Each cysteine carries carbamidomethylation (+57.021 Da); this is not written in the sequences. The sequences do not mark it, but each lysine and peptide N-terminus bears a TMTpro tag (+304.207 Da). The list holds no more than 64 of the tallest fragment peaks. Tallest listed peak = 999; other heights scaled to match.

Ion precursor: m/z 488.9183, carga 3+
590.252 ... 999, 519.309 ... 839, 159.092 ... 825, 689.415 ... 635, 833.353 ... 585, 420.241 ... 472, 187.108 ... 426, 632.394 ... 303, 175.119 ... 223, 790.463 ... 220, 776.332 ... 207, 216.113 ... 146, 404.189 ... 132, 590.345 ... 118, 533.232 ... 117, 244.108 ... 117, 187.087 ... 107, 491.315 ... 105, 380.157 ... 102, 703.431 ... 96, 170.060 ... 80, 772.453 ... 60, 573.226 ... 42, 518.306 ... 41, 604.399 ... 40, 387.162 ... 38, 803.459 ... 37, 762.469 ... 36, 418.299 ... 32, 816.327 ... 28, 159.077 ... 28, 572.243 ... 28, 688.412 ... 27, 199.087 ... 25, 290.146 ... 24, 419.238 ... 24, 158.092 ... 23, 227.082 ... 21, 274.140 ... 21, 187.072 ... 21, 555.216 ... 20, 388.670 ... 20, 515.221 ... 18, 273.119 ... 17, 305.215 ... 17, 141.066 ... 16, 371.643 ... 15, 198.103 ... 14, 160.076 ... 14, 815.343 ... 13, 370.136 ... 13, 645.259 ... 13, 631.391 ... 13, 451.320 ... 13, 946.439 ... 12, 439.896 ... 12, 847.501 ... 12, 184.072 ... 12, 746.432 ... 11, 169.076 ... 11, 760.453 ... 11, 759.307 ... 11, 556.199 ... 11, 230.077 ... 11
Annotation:
175.119: y1 +R
290.146: y2 +D
404.189: y3 +N
533.232: y4 +E
590.252: y5 +G
776.332: y6 +W
388.670: y6²⁺
833.353: y7 +G
946.439: y8 +L
420.241: b1 +D
519.309: b2 +V
632.394: b3 +L
689.415: b4 +G
158.092: y1-NH3
273.119: y2-NH3
387.162: y3-NH3
515.221: y4-H2O
572.243: y5-H2O
573.226: y5-NH3
759.307: y6-NH3
380.157: y6-NH3²⁺
815.343: y7-H2O
816.327: y7-NH3
491.315: a2
604.399: a3
159.077: int(GE-CO)
187.072: int(GE)
216.113: int(GW-CO)
230.077: int(ND)
244.108: int(GW)
159.092: imm. W
305.215: intact tag
Best candidate: DVLGWGENDR, 99%
Formula: C57[13C]7H98N16[15N]2O21; Calculated monoisotopic mass: 1463.7329 Da; Error: +0.1 ppm; Cleavages seen: 9 of 9; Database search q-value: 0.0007; Protein match: Serine/threonine-protein phosphatase PP1-gamma catalytic subunit (Ppp1cc, P63087); Residues: 212-221; Observed mass: 1463.733 Da

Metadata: Origin (species): Mus musculus. Conditions of this sample: extract: streptavidin-enriched biotinylated proteins; fraction: fraction 4. Peptides were generated by digestion with trypsin. Ion dissociation was performed by HCD.